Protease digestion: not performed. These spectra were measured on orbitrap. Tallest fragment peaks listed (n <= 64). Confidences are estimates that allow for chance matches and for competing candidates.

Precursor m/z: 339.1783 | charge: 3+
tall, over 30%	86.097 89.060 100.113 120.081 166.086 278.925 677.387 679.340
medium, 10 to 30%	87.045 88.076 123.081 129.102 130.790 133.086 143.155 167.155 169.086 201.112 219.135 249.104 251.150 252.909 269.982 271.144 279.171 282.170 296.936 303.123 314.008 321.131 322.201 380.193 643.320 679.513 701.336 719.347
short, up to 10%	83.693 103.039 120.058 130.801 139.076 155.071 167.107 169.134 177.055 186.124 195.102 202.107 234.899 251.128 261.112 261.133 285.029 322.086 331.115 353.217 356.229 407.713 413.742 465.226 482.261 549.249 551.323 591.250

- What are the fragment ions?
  [(86.097, "imm L/I"), (120.081, "imm F"), (166.086, "y1"), (251.150, "b2"), (279.171, "y2"), (356.229, "int(GGKL)"), (380.193, "b3"), (591.250, "b6-H2O"), (719.347, "b7-H2O")]

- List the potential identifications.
  LHEDGGKLF
Probability: 95%

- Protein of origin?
  CGG triplet repeat-binding protein 1 (CGGBP1, Q9UFW8), residues 34 to 42.

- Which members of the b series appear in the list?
  b2 and b3.